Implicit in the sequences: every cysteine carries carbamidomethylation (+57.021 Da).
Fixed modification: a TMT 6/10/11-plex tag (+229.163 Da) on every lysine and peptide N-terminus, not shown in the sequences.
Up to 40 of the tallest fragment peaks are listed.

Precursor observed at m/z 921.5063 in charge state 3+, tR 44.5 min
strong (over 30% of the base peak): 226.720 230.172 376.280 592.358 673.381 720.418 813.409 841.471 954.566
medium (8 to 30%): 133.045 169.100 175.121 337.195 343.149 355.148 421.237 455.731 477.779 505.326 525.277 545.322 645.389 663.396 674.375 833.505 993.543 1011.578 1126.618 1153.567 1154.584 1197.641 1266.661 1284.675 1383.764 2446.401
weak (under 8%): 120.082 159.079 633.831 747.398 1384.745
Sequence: DSIQPALGN(deam)ASVIICCIGASEK
Est. probability: 98%
Modifications: deamidation on N9
Calculated monoisotopic mass: 2761.4396 Da
Mass error: +20.8 ppm
Backbone bonds with an ion: 18 of 21
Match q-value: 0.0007
Order taken from the database: D1-I3, P5-A6
Assignments:
b4: 673.381
y5: 720.418
b6: 841.471
y3: 592.358
tag ion: 230.172
y1: 376.280
b7: 954.566
y4: 663.396
y8: 1153.567
y9: 1266.661
b3: 545.322
b4 isotope: 674.375
y2: 505.326
y6: 833.505
y7: 993.543
b8: 1011.578
b9: 1126.618
y8 isotope: 1154.584
b11: 1284.675
b12: 1383.764
internal-PALGN(deam)A: 525.277
b10: 1197.641
y4-H2O: 645.389
internal-PA: 169.100
immonium C(cam): 133.045
b12 isotope: 1384.745
internal-AS: 159.079
y9++: 633.831

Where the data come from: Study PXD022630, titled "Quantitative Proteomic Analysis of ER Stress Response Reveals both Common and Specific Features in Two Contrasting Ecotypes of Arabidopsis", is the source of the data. Sample: Arabidopsis thaliana. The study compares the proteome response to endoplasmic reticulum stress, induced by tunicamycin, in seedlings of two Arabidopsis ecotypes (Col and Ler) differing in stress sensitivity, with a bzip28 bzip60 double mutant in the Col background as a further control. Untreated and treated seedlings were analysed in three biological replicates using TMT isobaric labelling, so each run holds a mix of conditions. Conditions of this sample: material: whole seedlings. Enzymatic digestion was performed using trypsin. Run on Q Exactive, fragmented with HCD.